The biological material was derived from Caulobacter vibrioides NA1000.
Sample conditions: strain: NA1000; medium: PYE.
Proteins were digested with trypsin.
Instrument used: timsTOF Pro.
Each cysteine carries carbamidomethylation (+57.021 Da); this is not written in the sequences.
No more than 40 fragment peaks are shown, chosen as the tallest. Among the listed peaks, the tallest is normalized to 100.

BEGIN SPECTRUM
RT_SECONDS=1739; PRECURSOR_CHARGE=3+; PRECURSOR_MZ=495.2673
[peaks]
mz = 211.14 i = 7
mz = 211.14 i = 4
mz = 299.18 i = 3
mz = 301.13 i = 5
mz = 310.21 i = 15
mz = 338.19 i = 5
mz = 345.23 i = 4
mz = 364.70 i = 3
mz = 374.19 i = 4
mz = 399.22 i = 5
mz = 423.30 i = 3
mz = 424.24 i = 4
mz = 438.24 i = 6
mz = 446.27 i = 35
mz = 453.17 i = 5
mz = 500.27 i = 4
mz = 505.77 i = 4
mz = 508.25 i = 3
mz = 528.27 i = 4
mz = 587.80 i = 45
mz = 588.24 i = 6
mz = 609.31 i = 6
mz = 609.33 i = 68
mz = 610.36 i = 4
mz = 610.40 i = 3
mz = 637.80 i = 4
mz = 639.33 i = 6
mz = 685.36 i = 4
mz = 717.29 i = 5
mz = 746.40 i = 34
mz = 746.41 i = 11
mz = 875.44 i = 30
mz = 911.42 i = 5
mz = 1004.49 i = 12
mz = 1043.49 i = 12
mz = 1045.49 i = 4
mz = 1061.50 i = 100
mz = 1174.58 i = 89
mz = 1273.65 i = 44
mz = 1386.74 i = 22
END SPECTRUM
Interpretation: PLVIGEEHYTVAR
P(correct): 0.99
Other possibilities: none
Mods: none; Calculated monoisotopic mass: 1482.7831 Da; Cleavages seen: 10 of 12; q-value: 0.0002; Protein: ATP synthase subunit beta (atpD, Q9A2V9); Location: 422-434; Species: Caulobacter vibrioides
Peak labels: {"211.14": "b2", "301.13": "int HY", "310.21": "b3", "345.23": "y3", "364.70": "y6-H2O^2", "399.22": "int VIGE", "423.30": "b4", "446.27": "y4", "453.17": "int GEEH", "587.80": "y10^2", "609.33": "y5", "685.36": "y12-NH3^2", "746.40": "y6", "875.44": "y7", "1004.49": "y8", "1043.49": "y9-H2O", "1061.50": "y9", "1174.58": "y10", "1273.65": "y11", "1386.74": "y12"}